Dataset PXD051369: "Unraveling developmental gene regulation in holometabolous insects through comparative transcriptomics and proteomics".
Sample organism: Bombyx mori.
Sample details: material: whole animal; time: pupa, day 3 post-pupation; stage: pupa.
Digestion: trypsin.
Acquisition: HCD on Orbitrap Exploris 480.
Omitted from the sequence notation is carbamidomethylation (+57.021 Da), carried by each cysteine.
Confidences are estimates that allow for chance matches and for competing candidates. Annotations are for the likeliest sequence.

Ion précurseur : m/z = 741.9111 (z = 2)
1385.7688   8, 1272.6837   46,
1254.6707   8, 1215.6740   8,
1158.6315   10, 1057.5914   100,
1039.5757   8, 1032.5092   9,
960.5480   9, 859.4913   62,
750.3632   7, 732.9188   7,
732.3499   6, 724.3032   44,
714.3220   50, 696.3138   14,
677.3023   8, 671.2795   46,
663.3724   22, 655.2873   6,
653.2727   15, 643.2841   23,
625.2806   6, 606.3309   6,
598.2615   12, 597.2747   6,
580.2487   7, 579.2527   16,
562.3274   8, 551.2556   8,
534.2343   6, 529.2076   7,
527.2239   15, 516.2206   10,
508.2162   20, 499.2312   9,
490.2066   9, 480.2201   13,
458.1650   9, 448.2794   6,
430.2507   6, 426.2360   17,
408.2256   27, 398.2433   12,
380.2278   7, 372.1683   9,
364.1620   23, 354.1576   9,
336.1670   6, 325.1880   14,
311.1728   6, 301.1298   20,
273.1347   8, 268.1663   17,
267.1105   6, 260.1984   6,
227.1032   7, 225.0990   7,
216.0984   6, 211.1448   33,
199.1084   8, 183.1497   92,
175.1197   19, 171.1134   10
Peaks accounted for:
m/z 1057.5914: y10
m/z 183.1497: a2
m/z 859.4913: y8
m/z 1272.6837: y13
m/z 211.1448: b2
m/z 408.2256: b5-H2O
m/z 663.3724: y6
m/z 426.2360: b5
m/z 268.1663: b3
m/z 325.1880: b4
m/z 398.2433: a5
m/z 1158.6315: y11
m/z 171.1134: internal LG
m/z 960.5480: y9
m/z 1254.6707: y13-H2O
m/z 1039.5757: y10-H2O
m/z 1385.7688: y14
m/z 562.3274: y5
m/z 199.1084: internal TP
m/z 1215.6740: y12
m/z 430.2507: y8²⁺
m/z 606.3309: b7-H2O
m/z 448.2794: y4
m/z 260.1984: y2
m/z 216.0984: internal TN
First choice: PLGGTPTPVTNTSLK
ID confidence: confident
Modified residues: none
Elemental formula: C65H111N17O22
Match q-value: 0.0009
Protein: PDZ and LIM domain protein Zasp (A0A8R2R3L2)
Order not shown by the fragments: P8-V9, T12-S13, L14-K15